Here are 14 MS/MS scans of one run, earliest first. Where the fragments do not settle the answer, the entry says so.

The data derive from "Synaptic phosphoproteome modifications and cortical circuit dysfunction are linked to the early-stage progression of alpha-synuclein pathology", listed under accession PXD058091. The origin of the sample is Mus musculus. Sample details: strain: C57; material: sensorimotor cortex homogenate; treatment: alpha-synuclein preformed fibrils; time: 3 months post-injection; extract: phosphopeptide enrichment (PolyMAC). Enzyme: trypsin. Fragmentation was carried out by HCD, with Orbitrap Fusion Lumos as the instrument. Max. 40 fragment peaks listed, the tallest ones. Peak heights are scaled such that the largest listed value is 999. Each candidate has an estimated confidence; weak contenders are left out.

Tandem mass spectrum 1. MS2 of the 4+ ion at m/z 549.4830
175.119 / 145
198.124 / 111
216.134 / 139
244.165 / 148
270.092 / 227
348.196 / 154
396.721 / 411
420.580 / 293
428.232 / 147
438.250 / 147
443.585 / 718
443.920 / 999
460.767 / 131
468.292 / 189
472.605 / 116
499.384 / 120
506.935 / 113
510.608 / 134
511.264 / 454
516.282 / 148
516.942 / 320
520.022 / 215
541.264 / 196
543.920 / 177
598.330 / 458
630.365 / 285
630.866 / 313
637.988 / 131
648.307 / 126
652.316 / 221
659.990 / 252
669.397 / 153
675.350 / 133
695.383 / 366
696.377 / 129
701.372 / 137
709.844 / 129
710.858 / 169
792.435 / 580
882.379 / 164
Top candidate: none found

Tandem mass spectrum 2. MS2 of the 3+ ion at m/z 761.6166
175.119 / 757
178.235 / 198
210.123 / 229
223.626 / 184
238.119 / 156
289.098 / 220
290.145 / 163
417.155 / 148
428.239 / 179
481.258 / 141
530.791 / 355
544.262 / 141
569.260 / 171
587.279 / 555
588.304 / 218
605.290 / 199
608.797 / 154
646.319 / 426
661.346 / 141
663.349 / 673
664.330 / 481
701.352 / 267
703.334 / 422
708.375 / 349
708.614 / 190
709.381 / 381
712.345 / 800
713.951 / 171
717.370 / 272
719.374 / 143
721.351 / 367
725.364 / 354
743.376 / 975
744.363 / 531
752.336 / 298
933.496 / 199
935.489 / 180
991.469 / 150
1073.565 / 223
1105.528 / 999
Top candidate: unassigned

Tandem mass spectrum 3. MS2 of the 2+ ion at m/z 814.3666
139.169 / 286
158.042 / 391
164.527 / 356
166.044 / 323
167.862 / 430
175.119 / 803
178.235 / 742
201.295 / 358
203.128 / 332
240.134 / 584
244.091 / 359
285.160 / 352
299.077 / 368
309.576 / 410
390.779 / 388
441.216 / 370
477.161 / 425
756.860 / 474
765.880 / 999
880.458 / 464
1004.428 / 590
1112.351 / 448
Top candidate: unassigned

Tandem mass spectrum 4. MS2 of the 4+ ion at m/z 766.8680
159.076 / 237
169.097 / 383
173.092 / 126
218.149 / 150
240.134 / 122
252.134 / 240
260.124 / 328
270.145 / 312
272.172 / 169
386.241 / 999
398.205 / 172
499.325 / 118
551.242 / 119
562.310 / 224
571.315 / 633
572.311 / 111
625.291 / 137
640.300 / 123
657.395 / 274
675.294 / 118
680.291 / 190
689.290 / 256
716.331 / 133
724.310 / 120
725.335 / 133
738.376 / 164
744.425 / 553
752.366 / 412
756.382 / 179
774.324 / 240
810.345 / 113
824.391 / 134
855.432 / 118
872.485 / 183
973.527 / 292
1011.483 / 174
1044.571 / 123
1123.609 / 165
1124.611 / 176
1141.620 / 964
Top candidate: SATPATDGRAT[Phospho]PATEESTVPATQSSALPAAK
Estimated confidence: low
Other candidates: SATPAT[Phospho]DGRATPATEESTVPATQSSALPAAK (very low); SATPATDGRATPATEES[Phospho]TVPATQSSALPAAK (very low)
Positional isomers that this scan does not fully resolve.
Ions assigned (best match): [(159.076, "b2"), (169.097, "PA internal"), (173.092, "AT internal"), (218.149, "y2"), (240.134, "PAA internal"), (252.134, "ATP-H2O internal"), (260.124, "b3"), (270.145, "ATP internal"), (386.241, "y4"), (398.205, "PATQ internal"), (499.325, "y5"), (562.310, "y12-H2O 2+"), (571.315, "y12 2+"), (657.395, "y7"), (744.425, "y8"), (872.485, "y9"), (973.527, "y10"), (1011.483, "b11-H3PO4"), (1044.571, "y11"), (1123.609, "y12-H2O"), (1124.611, "y12-H2O 13C"), (1141.620, "y12")]

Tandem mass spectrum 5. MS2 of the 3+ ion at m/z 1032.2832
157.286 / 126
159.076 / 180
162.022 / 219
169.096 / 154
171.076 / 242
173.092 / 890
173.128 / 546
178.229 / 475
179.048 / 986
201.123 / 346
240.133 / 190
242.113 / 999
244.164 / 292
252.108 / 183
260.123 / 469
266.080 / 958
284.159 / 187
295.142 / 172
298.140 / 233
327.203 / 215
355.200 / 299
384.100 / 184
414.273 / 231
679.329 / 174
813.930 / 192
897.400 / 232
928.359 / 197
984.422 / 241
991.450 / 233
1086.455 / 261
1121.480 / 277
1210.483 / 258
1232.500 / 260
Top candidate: unknown

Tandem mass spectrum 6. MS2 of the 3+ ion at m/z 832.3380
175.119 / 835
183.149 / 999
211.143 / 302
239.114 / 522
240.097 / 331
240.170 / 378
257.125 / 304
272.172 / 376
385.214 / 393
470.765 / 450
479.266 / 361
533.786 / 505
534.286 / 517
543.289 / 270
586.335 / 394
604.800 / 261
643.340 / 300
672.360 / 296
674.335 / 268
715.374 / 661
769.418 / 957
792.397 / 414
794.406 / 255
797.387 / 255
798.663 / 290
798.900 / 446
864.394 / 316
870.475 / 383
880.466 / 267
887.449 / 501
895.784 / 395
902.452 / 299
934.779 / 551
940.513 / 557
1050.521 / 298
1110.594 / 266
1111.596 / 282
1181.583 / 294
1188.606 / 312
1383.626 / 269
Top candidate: no confident match

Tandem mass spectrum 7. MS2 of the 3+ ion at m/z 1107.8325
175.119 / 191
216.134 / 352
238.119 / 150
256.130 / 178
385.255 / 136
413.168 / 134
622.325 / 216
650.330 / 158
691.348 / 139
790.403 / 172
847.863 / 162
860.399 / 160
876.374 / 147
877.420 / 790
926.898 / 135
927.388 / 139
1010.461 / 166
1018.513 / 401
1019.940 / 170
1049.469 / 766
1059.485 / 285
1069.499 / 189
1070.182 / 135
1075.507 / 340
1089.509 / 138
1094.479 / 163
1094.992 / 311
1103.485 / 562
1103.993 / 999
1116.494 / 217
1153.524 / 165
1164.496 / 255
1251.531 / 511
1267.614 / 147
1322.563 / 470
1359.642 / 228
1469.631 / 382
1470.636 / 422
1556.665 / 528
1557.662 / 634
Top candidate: SKKYS[Phospho]DVEVPASVTGHSFASDGDSGTC[Carbamidomethyl]SPLR
Estimated confidence: medium
Other candidates: S[Phospho]KKYSDVEVPASVTGHSFASDGDSGTC[Carbamidomethyl]SPLR (very low)
Positional isomers that this scan does not fully resolve.
Protein's organism: Mus musculus
Ions assigned (best match): [(175.119, "y1"), (216.134, "b2"), (238.119, "PAS-H2O internal"), (256.130, "PAS internal"), (385.255, "y3"), (691.348, "b6-H3PO4"), (860.399, "y8-NH3"), (877.420, "y8"), (1018.513, "b9-H3PO4"), (1049.469, "y10"), (1094.992, "y22-NH3 2+"), (1116.494, "b9"), (1164.496, "y11"), (1251.531, "y12"), (1322.563, "y13"), (1469.631, "y14"), (1470.636, "y14 13C"), (1556.665, "y15"), (1557.662, "y15 13C")]

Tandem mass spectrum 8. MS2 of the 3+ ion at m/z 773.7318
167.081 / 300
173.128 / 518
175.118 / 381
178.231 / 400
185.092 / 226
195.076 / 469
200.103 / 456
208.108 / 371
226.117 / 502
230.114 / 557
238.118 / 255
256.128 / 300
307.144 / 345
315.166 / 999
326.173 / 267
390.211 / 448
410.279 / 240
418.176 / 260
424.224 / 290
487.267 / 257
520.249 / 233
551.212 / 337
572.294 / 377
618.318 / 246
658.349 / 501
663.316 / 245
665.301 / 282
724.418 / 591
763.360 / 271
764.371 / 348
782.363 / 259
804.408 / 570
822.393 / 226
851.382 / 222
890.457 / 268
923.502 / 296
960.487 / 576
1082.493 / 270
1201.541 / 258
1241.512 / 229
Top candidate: SPSPLPKSSSPSKSC[Carbamidomethyl]PPPPQTR
Estimated confidence: low
Ions assigned: [(167.081, "b2-H2O"), (175.118, "y1"), (185.092, "b2"), (520.249, "y9 2+"), (763.360, "y14 2+"), (764.371, "b15 2+")]

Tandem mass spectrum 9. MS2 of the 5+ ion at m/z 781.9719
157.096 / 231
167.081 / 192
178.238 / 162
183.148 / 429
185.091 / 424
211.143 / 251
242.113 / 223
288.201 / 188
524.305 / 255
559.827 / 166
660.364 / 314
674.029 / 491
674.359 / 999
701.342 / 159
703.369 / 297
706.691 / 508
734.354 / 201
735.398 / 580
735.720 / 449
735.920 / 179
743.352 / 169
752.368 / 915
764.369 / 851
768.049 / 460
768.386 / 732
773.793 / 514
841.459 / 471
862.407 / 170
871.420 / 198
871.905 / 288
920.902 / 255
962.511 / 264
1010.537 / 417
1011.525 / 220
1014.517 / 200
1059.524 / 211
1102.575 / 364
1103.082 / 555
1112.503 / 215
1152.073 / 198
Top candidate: no confident match

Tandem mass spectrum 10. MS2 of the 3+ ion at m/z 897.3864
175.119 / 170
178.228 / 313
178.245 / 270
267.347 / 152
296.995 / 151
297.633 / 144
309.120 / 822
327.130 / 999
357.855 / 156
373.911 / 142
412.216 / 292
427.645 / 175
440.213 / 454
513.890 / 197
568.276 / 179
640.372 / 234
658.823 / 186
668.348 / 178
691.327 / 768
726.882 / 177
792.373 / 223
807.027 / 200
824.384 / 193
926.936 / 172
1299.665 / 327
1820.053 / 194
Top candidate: no confident match

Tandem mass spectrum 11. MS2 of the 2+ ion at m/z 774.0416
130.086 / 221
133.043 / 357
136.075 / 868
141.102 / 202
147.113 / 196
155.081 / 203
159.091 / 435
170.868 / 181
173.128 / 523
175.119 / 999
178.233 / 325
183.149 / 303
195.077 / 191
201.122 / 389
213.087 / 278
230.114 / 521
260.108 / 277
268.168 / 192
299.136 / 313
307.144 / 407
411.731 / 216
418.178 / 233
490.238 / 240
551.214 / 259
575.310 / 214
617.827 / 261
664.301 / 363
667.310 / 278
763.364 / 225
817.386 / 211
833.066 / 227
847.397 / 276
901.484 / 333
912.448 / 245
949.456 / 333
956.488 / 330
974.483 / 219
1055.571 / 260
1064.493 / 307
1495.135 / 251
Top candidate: no reliable match

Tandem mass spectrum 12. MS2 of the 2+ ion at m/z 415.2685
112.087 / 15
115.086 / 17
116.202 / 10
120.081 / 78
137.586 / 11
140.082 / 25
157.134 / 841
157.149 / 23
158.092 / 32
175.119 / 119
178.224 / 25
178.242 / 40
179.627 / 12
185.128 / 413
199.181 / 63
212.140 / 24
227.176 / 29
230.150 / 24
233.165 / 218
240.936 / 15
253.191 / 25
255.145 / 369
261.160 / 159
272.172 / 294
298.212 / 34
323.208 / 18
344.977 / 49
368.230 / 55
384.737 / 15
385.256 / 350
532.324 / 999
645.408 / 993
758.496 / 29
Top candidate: ALLFIPR
Estimated confidence: fairly high
Chemical formula: C41H68N10O8 | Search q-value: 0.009
Ions assigned: [(112.087, "imm. R-NH3"), (120.081, "imm. F"), (157.134, "a2"), (158.092, "y1-NH3"), (175.119, "y1"), (185.128, "b2"), (199.181, "LL-CO internal"), (227.176, "LL internal"), (233.165, "LF-CO internal"), (255.145, "y2-NH3"), (261.160, "LF internal"), (272.172, "y2"), (298.212, "b3"), (323.208, "y5 2+"), (368.230, "y3-NH3"), (385.256, "y3"), (532.324, "y4"), (645.408, "y5"), (758.496, "y6")]

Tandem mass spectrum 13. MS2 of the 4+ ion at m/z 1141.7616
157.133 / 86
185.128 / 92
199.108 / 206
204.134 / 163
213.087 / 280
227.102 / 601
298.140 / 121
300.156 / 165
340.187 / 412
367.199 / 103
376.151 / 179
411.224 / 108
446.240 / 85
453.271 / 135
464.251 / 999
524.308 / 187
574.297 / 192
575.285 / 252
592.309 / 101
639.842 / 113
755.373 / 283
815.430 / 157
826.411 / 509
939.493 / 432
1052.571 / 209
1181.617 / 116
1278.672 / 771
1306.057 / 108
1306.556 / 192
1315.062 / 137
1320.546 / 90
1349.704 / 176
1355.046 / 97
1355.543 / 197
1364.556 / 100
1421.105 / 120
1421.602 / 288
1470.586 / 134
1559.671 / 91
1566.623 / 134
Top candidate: IADFGMC[Carbamidomethyl]KEHMMDGVTTRTFC[Carbamidomethyl]GT[Phospho]PDYIAPEIIAYQPYGK
Estimated confidence: low
Other candidates: IADFGMC[Carbamidomethyl]KEHMMDGVT[Phospho]TRTFC[Carbamidomethyl]GTPDYIAPEIIAYQPYGK (very low); IADFGMC[Carbamidomethyl]KEHMMDGVTTRT[Phospho]FC[Carbamidomethyl]GTPDYIAPEIIAYQPYGK (very low); IADFGMC[Carbamidomethyl]KEHMMDGVTT[Phospho]RTFC[Carbamidomethyl]GTPDYIAPEIIAYQPYGK (very low)
Positional isomers that this scan does not fully resolve.
Protein's organism: Mus musculus
Ions assigned (best match): [(157.133, "a2"), (185.128, "b2"), (199.108, "PE-CO internal"), (204.134, "y2"), (213.087, "PD internal"), (227.102, "PE internal"), (298.140, "APE internal"), (300.156, "b3"), (340.187, "PEI internal"), (367.199, "y3"), (376.151, "PDY internal"), (411.224, "IAPE internal"), (446.240, "y4-H2O"), (453.271, "PEII internal"), (464.251, "y4"), (524.308, "PEIIA internal"), (575.285, "y5-NH3"), (592.309, "y5"), (639.842, "y11 2+"), (755.373, "y6"), (826.411, "y7"), (939.493, "y8"), (1052.571, "y9"), (1181.617, "y10"), (1278.672, "y11"), (1315.062, "b23-H3PO4 2+"), (1320.546, "b11"), (1349.704, "y12"), (1355.046, "b23-H2O 2+"), (1355.543, "b23-NH3 2+"), (1421.105, "b25-H3PO4 2+"), (1421.602, "b25-H3PO4 2+ 13C"), (1566.623, "b13")]

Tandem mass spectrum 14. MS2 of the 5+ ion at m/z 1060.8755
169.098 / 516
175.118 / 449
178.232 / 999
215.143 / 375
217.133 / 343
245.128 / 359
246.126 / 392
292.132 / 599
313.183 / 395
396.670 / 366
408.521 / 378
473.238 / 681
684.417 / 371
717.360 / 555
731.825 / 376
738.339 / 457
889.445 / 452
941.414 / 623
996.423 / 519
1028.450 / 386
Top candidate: none found